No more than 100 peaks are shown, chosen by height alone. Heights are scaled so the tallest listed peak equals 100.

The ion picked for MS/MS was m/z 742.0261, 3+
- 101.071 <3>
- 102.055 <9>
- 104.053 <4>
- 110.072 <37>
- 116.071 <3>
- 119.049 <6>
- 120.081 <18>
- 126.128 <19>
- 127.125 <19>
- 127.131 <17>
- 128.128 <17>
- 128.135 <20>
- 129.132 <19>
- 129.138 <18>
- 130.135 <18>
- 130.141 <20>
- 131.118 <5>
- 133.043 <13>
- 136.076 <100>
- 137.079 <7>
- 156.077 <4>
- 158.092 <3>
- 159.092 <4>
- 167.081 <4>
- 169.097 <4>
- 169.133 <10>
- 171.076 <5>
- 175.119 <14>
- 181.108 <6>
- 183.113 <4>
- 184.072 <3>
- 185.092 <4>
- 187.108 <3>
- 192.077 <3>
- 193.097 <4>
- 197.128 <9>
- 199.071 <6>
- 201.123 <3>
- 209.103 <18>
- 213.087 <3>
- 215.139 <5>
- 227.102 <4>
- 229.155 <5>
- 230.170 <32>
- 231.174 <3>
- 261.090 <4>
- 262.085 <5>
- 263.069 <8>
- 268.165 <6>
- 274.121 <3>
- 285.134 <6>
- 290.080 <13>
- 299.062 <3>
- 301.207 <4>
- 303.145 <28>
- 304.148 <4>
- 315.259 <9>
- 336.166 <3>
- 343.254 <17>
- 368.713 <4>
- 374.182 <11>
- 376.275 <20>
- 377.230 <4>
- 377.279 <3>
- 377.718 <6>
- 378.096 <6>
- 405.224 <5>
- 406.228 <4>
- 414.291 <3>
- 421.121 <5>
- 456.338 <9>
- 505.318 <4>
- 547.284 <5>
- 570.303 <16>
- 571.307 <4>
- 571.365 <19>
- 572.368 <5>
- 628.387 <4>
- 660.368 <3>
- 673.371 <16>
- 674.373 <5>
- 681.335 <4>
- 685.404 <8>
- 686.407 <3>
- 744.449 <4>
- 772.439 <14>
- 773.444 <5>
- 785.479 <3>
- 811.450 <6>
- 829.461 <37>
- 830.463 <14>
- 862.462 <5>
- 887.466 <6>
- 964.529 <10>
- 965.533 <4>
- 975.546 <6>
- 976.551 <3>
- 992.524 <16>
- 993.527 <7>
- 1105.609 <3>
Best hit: (+229.16)-IIDGGSGYLC(+57.02)EMEPVAHF, probability 0.99
Error: +1.0 ppm | Share of listed intensity explained: 77% | Bond coverage: 12 of 17 | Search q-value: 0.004 | Protein's organism: Homo sapiens | Measured neutral mass: 2223.056 Da | Specificity: one end was not made by the enzyme | Residues whose order the peaks leave open: C10-E13, P14-V15, H17-F18
Fragment matches:
303.145 y2
374.182 y3
570.303 y5
343.254 b1
456.338 b2
571.365 b3
628.387 b4
685.404 b5
772.439 b6
829.461 b7
992.524 b8
1105.609 b9
285.134 y2-H2O
681.335 y6-H2O
811.450 b7-H2O
315.259 a1
744.449 a6
964.529 a8
169.133 int(PV-CO)
181.108 int(AH-CO)
197.128 int(PV)
209.103 int(AH)
227.102 int(EP)
261.090 int(EM)
262.085 int(C(+57.02)E-CO)
268.165 int(PVA)
274.121 int(LC(+57.02))
290.080 int(C(+57.02)E)
405.224 int(PVAH)
421.121 int(C(+57.02)EM)
102.055 imm. E
104.053 imm. M
110.072 imm. H
120.081 imm. F
133.043 imm. C(cam)
136.076 imm. Y
230.170 whole tag
126.128 reporter ion
127.125 reporter ion
127.131 reporter ion
128.128 reporter ion
128.135 reporter ion
129.132 reporter ion
129.138 reporter ion
130.135 reporter ion
130.141 reporter ion
137.079 imm. Y 13C
231.174 whole tag 13C
304.148 y2 13C
571.307 y5 13C
572.368 b3 13C
686.407 b5 13C
773.444 b6 13C
830.463 b7 13C
965.533 a8 13C
993.527 b8 13C

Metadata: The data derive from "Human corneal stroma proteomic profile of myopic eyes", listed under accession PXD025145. This sample is of Homo sapiens origin. Cross-sectional case-control study comparing the corneal stroma proteome of eyes with low versus high myopia, using lenticules removed during small incision lenticule extraction surgery. Nine eyes per group were pooled into three mixtures per group, labelled with TMT and analysed together in one multiplex split into fractions; key proteins were validated by PRM. The sample: run type: fraction series; material: corneal stroma tissue (surgical lenticule); clinical group: myopia; tmt channels: low myopia (3 pools) and high myopia (3 pools); fraction: fraction 5. Digested with trypsin. Fragmentation was carried out by HCD, with Q Exactive as the instrument.